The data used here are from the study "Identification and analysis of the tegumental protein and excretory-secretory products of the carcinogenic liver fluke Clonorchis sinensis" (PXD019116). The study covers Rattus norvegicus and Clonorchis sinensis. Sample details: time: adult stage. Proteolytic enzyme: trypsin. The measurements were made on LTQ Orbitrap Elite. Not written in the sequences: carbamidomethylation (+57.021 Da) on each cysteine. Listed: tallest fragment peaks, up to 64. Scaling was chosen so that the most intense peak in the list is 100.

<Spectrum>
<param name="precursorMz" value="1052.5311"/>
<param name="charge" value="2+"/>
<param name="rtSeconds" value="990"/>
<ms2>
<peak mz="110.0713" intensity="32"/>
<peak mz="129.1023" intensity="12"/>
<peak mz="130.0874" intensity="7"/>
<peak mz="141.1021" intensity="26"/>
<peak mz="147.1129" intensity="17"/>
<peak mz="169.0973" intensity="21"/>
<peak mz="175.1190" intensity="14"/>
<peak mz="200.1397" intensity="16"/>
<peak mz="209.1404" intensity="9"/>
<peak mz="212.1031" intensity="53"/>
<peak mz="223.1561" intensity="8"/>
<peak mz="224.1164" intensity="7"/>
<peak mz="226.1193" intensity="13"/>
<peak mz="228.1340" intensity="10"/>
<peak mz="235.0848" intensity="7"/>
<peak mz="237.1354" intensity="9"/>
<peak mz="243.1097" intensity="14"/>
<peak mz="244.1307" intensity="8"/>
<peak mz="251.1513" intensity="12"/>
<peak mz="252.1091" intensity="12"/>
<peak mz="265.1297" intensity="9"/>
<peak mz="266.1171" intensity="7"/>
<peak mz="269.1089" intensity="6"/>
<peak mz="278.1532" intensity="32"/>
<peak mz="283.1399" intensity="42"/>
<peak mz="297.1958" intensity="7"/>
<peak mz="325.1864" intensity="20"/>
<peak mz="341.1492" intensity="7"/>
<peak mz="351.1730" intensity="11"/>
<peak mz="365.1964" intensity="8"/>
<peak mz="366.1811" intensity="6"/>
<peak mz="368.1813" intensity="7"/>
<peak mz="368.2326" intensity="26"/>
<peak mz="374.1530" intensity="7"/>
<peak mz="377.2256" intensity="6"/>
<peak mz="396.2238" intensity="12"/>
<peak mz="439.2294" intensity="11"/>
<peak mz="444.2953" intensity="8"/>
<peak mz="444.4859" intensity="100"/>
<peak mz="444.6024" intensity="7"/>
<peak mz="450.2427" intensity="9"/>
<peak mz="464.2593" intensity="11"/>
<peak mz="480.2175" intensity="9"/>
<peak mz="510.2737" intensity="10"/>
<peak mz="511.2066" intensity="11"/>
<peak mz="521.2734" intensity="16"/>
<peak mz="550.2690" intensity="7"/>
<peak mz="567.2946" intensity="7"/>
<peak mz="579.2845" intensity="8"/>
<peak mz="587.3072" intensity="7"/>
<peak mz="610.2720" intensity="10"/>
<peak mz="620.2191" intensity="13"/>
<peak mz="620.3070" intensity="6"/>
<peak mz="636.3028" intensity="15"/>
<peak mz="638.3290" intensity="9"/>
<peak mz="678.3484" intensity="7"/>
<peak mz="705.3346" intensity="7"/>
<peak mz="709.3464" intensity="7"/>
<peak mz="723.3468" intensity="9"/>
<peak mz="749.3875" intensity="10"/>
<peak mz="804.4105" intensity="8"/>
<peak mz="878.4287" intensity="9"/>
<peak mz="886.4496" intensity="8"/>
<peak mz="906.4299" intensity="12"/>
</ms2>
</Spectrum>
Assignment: APNINQMHVVNHLDGSVMK
Certainty: firm, 99%
Close rivals: none
Mods: none | Chemical formula: C89H146N28O27S2 | Precursor error: +5.8 ppm | Protein: Es1 protein, mitochondrial (CSKR_112368, A0A3R7FKI3) | Organism: Clonorchis sinensis | Neutral mass: 2103.048 Da | Peptide ends: one end was not made by the enzyme | Residues the ladder does not order: A1-P2, M7-H8, V9-N11
Peak assignments: 147.1129 y1, 278.1532 y2, 377.2256 y3, 464.2593 y4, 521.2734 y5, 636.3028 y6, 749.3875 y7, 886.4496 y8, 169.0973 b2, 283.1399 b3, 396.2238 b4, 510.2737 b5, 638.3290 b6, 906.4299 b8, 678.3484 b12 2+, 129.1023 y1-H2O, 130.0874 y1-NH3, 265.1297 b3-H2O, 266.1171 b3-NH3, 620.3070 b6-H2O, 141.1021 a2, 368.2326 a4, 878.4287 a8, 226.1193 int(GSV-H2O), 244.1307 int(GSV), 325.1864 int(PNI), 365.1964 int(NHL), 374.1530 int(NQM), 439.2294 int(PNIN), 480.2175 int(NHLD), 511.2066 int(NQMH), 110.0713 immonium H